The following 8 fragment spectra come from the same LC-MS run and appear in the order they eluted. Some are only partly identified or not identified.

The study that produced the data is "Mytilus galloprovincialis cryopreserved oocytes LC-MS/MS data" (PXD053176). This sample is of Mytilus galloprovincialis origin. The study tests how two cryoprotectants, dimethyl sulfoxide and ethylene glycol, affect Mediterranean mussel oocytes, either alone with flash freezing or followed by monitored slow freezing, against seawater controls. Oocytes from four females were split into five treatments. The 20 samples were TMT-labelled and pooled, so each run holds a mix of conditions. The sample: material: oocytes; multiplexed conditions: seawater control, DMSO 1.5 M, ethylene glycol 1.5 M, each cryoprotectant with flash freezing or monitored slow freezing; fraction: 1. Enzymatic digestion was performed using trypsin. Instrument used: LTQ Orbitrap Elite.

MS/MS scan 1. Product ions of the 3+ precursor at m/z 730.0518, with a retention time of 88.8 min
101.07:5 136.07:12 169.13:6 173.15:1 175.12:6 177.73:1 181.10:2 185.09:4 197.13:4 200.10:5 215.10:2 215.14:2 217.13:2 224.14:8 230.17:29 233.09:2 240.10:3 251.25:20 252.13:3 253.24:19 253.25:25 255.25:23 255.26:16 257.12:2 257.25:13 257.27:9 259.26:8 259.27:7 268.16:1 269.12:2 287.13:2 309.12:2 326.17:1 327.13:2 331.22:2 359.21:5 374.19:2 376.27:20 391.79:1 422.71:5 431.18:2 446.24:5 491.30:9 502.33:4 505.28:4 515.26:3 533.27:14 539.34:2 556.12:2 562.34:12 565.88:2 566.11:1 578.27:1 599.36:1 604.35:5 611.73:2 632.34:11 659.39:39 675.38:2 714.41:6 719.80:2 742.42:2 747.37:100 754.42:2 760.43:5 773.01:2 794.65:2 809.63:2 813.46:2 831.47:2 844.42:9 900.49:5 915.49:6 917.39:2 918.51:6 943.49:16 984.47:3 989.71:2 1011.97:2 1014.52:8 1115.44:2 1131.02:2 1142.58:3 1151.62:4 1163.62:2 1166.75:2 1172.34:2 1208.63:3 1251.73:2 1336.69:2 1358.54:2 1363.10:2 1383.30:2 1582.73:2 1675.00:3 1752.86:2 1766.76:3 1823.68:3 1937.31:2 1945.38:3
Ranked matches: unidentified

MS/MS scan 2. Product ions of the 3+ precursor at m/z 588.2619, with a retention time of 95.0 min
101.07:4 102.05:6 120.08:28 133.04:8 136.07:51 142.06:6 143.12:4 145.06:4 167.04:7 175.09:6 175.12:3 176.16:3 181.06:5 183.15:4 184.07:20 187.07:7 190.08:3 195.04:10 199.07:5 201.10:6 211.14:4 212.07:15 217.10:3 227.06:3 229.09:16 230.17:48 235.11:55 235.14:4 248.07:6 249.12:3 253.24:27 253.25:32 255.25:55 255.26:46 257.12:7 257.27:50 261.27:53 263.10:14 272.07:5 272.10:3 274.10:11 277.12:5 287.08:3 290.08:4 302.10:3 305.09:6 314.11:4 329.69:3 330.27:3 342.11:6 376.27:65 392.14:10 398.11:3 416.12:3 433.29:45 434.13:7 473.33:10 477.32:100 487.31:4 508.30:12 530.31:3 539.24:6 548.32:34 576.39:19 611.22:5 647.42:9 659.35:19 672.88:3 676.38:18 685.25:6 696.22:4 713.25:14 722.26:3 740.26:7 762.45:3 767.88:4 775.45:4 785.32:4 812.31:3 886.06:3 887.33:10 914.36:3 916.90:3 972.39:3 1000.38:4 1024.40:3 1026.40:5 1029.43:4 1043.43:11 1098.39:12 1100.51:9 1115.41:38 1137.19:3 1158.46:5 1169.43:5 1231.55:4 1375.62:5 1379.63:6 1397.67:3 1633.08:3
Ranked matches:
- DFEC(cam)SGEYVQDGK(tmt) (prob. 99%)
Modifications: carbamidomethylation on C4 and a TMT 6/10/11-plex tag on K13
Formula: C72[13C]4H112N17[15N]O28S
Theoretical neutral mass: 1761.7719 Da
Order taken from the database: D1-F2, C4-Y8
Labelled peaks: 101.07 is Q immonium, 102.05 is E immonium, 120.08 is F immonium, 133.04 is C(cam) immonium, 136.07 is Y immonium, 230.17 is intact tag, 235.11 is a2, 263.10 is b2, 274.10 is internal-SGE, 287.08 is internal-C(cam)SG-18, 305.09 is internal-C(cam)SG, 329.69 is y4-18^2+, 376.27 is y1, 392.14 is b3, 433.29 is y2, 434.13 is internal-EC(cam)SG, 530.31 is y3-18, 548.32 is y3, 659.35 is y4-17, 676.38 is y4, 775.45 is y5

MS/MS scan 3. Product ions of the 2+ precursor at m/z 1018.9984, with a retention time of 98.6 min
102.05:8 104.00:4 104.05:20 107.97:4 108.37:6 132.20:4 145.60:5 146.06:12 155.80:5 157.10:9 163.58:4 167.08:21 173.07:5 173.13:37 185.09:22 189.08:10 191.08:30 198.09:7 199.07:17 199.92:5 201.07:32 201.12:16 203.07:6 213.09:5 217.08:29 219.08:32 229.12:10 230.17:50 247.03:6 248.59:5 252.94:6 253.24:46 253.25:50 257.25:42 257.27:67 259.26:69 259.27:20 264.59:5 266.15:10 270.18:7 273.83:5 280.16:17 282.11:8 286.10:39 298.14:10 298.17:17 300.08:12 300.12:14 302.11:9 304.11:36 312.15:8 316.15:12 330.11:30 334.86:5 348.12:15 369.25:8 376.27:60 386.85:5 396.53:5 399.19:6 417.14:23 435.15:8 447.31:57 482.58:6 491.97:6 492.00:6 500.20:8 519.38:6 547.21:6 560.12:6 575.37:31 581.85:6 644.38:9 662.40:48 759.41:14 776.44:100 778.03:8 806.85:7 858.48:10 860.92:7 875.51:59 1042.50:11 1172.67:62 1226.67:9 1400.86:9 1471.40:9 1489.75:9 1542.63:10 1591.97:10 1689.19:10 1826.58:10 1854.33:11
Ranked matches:
- MSESLDSDPSLVNSQAK(tmt) (prob. 99%)
Modifications: a TMT 6/10/11-plex tag on K17
Formula: C81[13C]4H142N21[15N]O33S
Theoretical neutral mass: 2035.9935 Da
Order taken from the database: M1-S2, D6-D8, P9-L11
Labelled peaks: 102.05 is E immonium, 104.05 is M immonium, 191.08 is a2, 201.07 is b2-18, 219.08 is b2, 230.17 is intact tag, 280.16 is internal-PSL-18, 282.11 is internal-SDP-18, 286.10 is internal-SES-18, 298.14 is internal-SLD-18, 298.17 is internal-PSL, 300.12 is internal-SDP, 304.11 is internal-SES, 316.15 is internal-SLD, 330.11 is b3-18, 348.12 is b3, 376.27 is y1, 417.14 is b4-18, 435.15 is b4, 447.31 is y2, 575.37 is y3, 644.38 is y4-18, 662.40 is y4, 759.41 is y5-17, 776.44 is y5, 858.48 is y6-17, 875.51 is y6, 1172.67 is y9, 1489.75 is y12

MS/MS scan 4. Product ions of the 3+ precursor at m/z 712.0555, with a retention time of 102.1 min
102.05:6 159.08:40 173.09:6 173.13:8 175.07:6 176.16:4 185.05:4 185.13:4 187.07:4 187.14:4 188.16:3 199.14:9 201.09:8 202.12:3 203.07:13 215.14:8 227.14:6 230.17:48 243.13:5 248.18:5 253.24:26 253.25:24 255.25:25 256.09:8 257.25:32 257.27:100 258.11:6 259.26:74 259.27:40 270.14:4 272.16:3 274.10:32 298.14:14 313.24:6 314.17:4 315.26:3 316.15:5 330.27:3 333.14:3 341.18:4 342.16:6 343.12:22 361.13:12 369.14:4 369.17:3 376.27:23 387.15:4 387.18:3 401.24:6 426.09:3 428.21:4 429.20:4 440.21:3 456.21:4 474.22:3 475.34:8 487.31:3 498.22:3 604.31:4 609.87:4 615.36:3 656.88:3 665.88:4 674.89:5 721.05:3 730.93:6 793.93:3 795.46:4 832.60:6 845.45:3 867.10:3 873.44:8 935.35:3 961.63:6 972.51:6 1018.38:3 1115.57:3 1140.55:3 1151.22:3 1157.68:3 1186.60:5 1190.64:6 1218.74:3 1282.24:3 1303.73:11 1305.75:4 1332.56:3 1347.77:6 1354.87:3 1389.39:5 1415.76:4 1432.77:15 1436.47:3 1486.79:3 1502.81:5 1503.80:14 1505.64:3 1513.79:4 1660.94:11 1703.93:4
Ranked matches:
- SADSLAEIEEQEK(tmt)VK(tmt) (prob. 99%)
Modifications: a TMT 6/10/11-plex tag on K13 and a TMT 6/10/11-plex tag on K15
Formula: C86[13C]8H158N20[15N]2O33
Theoretical neutral mass: 2133.1571 Da
Order taken from the database: S1-A2, E10-Q11
Labelled peaks: 102.05 is E immonium, 159.08 is b2, 230.17 is intact tag, 256.09 is b3-18, 272.16 is internal-SLA, 274.10 is b3, 298.14 is internal-DSL-18, 314.17 is internal-LAE, 316.15 is internal-DSL, 333.14 is a4, 343.12 is b4-18, 361.13 is b4, 369.14 is internal-EEQ-18, 376.27 is y1, 387.15 is internal-EEQ, 387.18 is internal-ADSL, 456.21 is b5-18, 474.22 is b5, 475.34 is y2, 609.87 is y6^2+, 615.36 is internal-QEK(tmt), 665.88 is y7-17^2+, 730.93 is y8^2+, 795.46 is y9^2+, 832.60 is y3, 961.63 is y4, 1218.74 is y6, 1347.77 is y7, 1660.94 is y10

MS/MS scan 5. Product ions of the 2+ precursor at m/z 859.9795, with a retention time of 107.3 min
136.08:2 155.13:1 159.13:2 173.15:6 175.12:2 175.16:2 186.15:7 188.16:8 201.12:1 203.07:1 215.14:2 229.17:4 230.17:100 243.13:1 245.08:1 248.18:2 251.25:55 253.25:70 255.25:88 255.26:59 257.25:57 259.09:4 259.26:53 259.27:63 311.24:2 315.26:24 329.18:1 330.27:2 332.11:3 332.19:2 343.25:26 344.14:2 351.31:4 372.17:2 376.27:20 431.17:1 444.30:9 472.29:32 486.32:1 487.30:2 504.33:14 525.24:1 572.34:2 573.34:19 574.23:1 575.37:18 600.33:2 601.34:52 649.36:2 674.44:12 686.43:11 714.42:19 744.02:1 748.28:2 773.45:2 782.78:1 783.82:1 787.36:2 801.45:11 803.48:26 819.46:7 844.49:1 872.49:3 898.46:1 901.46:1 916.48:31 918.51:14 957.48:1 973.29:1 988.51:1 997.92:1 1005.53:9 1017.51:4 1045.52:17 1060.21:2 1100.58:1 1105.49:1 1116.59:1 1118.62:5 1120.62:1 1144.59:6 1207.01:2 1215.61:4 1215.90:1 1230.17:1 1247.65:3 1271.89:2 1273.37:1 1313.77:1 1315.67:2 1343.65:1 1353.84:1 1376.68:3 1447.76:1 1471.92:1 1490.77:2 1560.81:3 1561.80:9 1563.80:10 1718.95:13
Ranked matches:
- (tmt)-LEEISN(deam)EVAQK(tmt) (prob. 99%)
Modifications: a TMT 6/10/11-plex tag on the N-terminus, deamidation on N6 and a TMT 6/10/11-plex tag on K11
Formula: C69[13C]8H129N15[15N]2O26
Theoretical neutral mass: 1717.9504 Da
Order taken from the database: none
Labelled peaks: 230.17 is intact tag, 315.26 is a1, 332.11 is internal-SN(deam)E, 343.25 is b1, 344.14 is internal-N(deam)EV, 372.17 is internal-EEI, 376.27 is y1, 431.17 is internal-SN(deam)EV, 444.30 is a2, 472.29 is b2, 486.32 is y2-18, 487.30 is y2-17, 504.33 is y2, 573.34 is a3, 575.37 is y3, 601.34 is b3, 674.44 is y4, 686.43 is a4, 714.42 is b4, 773.45 is a5, 801.45 is b5, 803.48 is y5, 898.46 is b6-18, 916.48 is b6, 918.51 is y6, 988.51 is y7-17, 1005.53 is y7, 1045.52 is b7, 1116.59 is a8, 1118.62 is y8, 1144.59 is b8, 1718.95 is precursor

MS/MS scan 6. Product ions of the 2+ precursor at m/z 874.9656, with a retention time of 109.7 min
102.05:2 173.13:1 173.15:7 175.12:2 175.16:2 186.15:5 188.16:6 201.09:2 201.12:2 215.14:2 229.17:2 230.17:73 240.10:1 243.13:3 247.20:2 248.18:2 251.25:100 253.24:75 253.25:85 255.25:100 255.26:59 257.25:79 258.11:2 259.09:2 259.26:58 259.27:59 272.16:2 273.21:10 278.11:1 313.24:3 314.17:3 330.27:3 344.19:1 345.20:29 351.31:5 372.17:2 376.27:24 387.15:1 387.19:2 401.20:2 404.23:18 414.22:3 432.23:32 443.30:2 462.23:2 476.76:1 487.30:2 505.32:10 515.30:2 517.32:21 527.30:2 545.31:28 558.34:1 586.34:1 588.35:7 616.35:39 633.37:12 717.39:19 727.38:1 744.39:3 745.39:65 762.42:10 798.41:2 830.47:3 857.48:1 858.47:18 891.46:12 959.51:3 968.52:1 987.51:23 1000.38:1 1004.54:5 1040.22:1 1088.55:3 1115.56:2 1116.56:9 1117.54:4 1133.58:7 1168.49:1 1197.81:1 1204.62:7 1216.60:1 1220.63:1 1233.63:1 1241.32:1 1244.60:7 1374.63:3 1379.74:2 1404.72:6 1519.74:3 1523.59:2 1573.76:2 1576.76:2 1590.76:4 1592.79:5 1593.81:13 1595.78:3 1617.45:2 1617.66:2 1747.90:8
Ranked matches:
- (tmt)-DSLAEIEEQEK(tmt) (prob. 99%)
Modifications: a TMT 6/10/11-plex tag on the N-terminus and a TMT 6/10/11-plex tag on K11
Formula: C69[13C]8H127N15[15N]2O28
Theoretical neutral mass: 1747.9246 Da
Order taken from the database: none
Labelled peaks: 102.05 is E immonium, 230.17 is intact tag, 272.16 is internal-SLA, 314.17 is internal-LAE, 345.20 is b1, 372.17 is internal-EIE, 376.27 is y1, 387.15 is internal-EEQ, 401.20 is internal-SLAE, 404.23 is a2, 414.22 is b2-18, 432.23 is b2, 487.30 is y2-18, 505.32 is y2, 517.32 is a3, 527.30 is b3-18, 545.31 is b3, 588.35 is a4, 616.35 is b4, 633.37 is y3, 717.39 is a5, 727.38 is b5-18, 745.39 is b5, 762.42 is y4, 858.47 is b6, 891.46 is y5, 987.51 is b7, 1004.54 is y6, 1116.56 is b8, 1133.58 is y7, 1204.62 is y8

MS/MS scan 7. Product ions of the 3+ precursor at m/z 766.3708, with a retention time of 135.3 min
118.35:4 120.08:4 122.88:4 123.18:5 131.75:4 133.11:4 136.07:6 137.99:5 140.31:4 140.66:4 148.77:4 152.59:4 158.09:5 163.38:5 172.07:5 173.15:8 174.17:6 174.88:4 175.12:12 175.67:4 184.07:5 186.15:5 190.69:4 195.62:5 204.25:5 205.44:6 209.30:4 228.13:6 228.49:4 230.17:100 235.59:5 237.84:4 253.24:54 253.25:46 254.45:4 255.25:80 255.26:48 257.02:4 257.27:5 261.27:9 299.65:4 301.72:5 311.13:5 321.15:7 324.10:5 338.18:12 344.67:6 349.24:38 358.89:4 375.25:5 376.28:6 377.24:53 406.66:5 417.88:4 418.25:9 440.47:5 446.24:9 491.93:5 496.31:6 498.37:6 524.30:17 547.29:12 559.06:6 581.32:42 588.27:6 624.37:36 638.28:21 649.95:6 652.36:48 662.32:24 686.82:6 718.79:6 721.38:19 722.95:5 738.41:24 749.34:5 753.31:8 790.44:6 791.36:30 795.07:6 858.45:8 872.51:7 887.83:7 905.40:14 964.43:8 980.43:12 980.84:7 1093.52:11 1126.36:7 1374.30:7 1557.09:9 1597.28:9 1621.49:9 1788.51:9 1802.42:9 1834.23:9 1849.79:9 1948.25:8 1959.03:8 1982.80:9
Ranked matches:
- (tmt)-DTTN(deam)ENSLVLNIN(deam)GNEYR (prob. 98%)
Modifications: a TMT 6/10/11-plex tag on the N-terminus, deamidation on N4 and deamidation on N13
Formula: C93[13C]4H154N25[15N]O38
Theoretical neutral mass: 2296.1022 Da
Order taken from the database: D1-T2, S7-V9, N11-I12, G14-E16
Labelled peaks: 136.07 is Y immonium, 158.09 is y1-17, 175.12 is y1, 230.17 is intact tag, 311.13 is y5-17^2+, 321.15 is y2-17, 338.18 is y2, 418.25 is a2, 446.24 is b2, 547.29 is b3, 638.28 is y5, 662.32 is b4, 753.31 is y6, 791.36 is b5, 905.40 is b6, 980.43 is y8, 1093.52 is y9

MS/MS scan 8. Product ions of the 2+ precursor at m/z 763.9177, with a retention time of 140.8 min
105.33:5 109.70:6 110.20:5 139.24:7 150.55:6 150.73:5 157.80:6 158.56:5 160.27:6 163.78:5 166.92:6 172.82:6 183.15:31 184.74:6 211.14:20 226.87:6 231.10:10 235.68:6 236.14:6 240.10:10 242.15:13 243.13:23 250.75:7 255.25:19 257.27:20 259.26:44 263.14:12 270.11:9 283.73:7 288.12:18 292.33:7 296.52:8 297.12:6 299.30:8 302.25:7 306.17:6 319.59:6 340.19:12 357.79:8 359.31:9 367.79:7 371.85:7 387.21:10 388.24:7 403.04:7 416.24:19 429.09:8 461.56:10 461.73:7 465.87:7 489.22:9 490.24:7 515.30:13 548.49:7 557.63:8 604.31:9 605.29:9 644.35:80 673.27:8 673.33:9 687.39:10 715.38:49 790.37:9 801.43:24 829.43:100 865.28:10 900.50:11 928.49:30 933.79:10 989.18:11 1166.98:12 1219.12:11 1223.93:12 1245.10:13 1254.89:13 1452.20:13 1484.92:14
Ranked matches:
- (tmt)-GEVEANVPLEQI (prob. 99%)
Modifications: a TMT 6/10/11-plex tag on the N-terminus
Formula: C64[13C]4H112N15[15N]O23
Theoretical neutral mass: 1525.8191 Da
Order taken from the database: G1-E2, P8-I12
Labelled peaks: 242.15 is y2-18, 243.13 is y2-17, 340.19 is internal-PLE, 388.24 is a2, 416.24 is b2, 515.30 is b3, 644.35 is b4, 687.39 is a5, 715.38 is b5, 801.43 is a6, 829.43 is b6, 900.50 is a7, 928.49 is b7